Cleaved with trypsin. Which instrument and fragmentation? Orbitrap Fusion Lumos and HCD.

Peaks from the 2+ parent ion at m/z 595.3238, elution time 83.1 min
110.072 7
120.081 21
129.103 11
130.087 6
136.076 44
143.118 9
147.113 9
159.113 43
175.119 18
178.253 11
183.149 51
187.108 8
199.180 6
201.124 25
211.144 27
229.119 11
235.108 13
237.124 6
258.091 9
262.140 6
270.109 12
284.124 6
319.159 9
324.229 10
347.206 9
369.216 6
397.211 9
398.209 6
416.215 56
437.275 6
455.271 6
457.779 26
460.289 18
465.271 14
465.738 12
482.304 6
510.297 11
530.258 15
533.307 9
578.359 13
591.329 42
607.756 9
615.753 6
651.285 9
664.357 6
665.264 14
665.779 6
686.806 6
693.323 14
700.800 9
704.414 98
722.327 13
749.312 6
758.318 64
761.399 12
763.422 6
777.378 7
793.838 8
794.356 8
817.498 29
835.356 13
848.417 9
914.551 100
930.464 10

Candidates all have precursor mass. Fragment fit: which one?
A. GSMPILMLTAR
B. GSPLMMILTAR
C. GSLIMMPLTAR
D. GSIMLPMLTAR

A
Totals of matched b and y ions: 8 for A, 4 for B, 3 for C and 4 for D.

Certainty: 0.99
Labelled peaks: 914.551: y8; 704.414: y6; 591.329: y5; 817.498: y7; 457.779: y8(2+); 175.119: y1; 460.289: y4; 324.229: internal-PIL; 258.091: b3-H2O; 347.206: y3; 455.271: internal-MPIL